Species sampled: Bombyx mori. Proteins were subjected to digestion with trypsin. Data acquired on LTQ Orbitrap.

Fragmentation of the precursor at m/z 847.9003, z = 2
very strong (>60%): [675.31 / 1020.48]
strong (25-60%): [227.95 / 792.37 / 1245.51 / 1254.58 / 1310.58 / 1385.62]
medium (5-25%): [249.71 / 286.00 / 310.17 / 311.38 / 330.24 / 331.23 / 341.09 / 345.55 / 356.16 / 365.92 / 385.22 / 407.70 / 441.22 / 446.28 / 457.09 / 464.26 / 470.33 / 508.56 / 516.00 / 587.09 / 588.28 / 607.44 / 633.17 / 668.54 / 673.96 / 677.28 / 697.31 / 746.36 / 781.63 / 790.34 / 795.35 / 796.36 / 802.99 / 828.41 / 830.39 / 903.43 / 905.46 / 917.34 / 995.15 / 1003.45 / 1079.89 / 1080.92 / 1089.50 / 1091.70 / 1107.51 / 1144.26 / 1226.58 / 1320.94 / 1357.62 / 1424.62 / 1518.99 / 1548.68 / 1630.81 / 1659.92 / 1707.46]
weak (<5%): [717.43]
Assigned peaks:
- 310.17: y2
- 441.22: y3
- 588.28: y4
- 675.31: y5
- 790.34: y6
- 903.43: y7
- 1310.58: y10
- 385.22: b3
- 792.37: b6
- 905.46: b7
- 1020.48: b8
- 1107.51: b9
- 1254.58: b10
- 1385.62: b11
- 1548.68: b12
- 1003.45: b8-NH3
- 1089.50: b9-H2O
- 1226.58: a10
- 1357.62: a11
Candidate: RLDMFELDSFMYK
Posterior probability: 0.99
Other possibilities: none
Modified residues: none; Chemical formula: C77H115N17O22S2; Monoisotopic mass: 1693.7844 Da; Mass error: +1.0 ppm; Backbone bonds with an ion: 8 of 12; Residues whose order the peaks leave open: R1-D3, M4-E6